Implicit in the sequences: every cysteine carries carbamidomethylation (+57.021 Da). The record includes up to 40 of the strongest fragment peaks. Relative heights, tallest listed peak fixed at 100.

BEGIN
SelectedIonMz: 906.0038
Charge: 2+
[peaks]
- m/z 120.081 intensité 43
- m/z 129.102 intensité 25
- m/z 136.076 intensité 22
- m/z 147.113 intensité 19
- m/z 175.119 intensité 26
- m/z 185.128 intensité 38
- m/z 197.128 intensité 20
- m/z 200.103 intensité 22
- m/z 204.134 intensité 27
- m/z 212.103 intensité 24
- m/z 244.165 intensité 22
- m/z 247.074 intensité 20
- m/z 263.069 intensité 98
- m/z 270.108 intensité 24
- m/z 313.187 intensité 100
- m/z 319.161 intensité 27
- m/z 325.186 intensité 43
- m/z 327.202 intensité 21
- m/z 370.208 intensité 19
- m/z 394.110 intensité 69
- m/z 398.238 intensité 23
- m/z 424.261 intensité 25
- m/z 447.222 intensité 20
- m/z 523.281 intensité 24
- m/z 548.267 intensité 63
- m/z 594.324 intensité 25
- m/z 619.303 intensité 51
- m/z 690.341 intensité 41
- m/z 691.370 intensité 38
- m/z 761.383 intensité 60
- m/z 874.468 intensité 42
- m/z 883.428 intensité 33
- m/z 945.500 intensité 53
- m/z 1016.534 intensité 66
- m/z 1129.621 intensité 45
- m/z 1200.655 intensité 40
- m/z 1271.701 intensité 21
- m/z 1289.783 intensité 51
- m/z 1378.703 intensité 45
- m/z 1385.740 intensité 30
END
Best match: LAQLNAALAALAAATQDGK (near certain)
Modifications: none
Elemental formula: C78H135N23O26
Precursor mass error: -1.0 ppm
Intensity explained: 57%
Bonds covered: 17 of 18
Species: Spodoptera frugiperda
Precursor neutral mass: 1809.993 Da
Fragment ions:
ion	m/z
y1	147.113
y2	204.134
y3	319.161
y4	447.222
y5	548.267
y6	619.303
y7	690.341
y8	761.383
y9	874.468
y10	945.500
y11	1016.534
y12	1129.621
y13	1200.655
y14	1271.701
y15	1385.740
b2	185.128
b3	313.187
y1-H2O	129.102
b6-NH3	594.324
int(AQ)	200.103
int(AALA)	327.202
int(LNAA)	370.208

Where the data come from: Species listed for the study: Spodoptera frugiperda and Trichoplusia ni. Recorded for this sample: strain: Sf21; material: cells; extract: tryptic peptides, high pH reversed-phase prefractionated; method: MaxQuant Andromeda peak list, HCD FTMS. Protein cleavage by trypsin. Fragment m/z values are singly charged equivalents where a charge could be assigned, and as recorded otherwise.